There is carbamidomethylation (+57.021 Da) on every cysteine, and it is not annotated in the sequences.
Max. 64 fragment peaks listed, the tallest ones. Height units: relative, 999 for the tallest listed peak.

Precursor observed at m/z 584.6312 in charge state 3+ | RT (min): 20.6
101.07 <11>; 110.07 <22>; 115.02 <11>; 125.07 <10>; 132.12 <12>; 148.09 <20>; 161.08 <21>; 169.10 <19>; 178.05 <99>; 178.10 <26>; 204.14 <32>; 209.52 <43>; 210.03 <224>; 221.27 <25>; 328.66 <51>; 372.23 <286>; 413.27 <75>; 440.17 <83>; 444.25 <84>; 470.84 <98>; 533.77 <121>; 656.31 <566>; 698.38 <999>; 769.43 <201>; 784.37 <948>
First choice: RGDGAAGAAGAQAPASAPAGK (very likely)
Modified residues: none
Elemental formula: C71H118N26O26
Precursor mass error: +0.4 ppm
Bond coverage: 6 of 20
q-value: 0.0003
Protein: Uncharacterized protein (CHLRE_07g326200v5, A0A2K3DJK4)
Species: Chlamydomonas reinhardtii
Observed mass: 1750.872 Da
Assignments: 101.07 immonium Q, 169.10 AP internal, 204.14 y2, 328.66 b8²⁺, 372.23 y4, 656.31 b8, 698.38 y8, 769.43 y9, 784.37 b10

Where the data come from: The sample was prepared from Chlamydomonas reinhardtii. Recorded for this sample: material: isolated lipid droplets; treatment: nitrogen starvation; genotype: abhd1-1 knockout. Protease used: trypsin. The instrument in this experiment was Q Exactive HF.